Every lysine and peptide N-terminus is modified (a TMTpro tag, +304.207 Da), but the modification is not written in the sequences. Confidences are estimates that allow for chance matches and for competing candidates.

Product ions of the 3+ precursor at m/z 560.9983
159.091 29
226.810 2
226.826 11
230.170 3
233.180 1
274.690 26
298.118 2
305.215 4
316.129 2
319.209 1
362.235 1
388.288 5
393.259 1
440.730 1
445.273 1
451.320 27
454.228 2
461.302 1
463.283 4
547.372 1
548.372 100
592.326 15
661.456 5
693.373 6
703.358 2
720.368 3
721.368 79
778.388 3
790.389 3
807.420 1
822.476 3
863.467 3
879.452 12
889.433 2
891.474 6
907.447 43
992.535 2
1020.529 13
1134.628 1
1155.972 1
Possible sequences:
- GTEEWLIPK [0.99]
Mods: only the fixed ones | Elemental formula: C66[13C]14H127N13[15N]4O21 | Calculated mass: 1679.9744 Da | Error: -0.8 ppm | Matched intensity: 87% | Cleavages seen: 8 of 8 | Order taken from the database: none
Peak assignments: 159.091 [W immonium] | 274.690 [y2²⁺] | 298.118 [int EW-H2O] | 305.215 [cleaved tag] | 316.129 [int EW] | 362.235 [b1] | 445.273 [b2-H2O] | 451.320 [y1] | 463.283 [b2] | 548.372 [y2] | 592.326 [b3] | 661.456 [y3] | 693.373 [a4] | 703.358 [b4-H2O] | 721.368 [b4] | 879.452 [a5] | 889.433 [b5-H2O] | 907.447 [b5] | 992.535 [a6] | 1020.529 [b6]

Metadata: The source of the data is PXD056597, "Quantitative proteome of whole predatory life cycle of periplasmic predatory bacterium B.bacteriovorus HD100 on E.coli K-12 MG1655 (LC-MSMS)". This one is from Bdellovibrio bacteriovorus HD100. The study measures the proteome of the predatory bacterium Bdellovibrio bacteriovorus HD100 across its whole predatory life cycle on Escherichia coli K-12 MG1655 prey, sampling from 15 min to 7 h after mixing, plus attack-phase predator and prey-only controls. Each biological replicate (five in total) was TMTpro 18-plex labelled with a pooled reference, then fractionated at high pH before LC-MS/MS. Experimental condition: strain: HD100 and K-12 MG1655; material: cell pellet; genotype: wild type; medium: Ca/HEPES buffer. Digestion: trypsin. Acquisition was done on Orbitrap Fusion Lumos.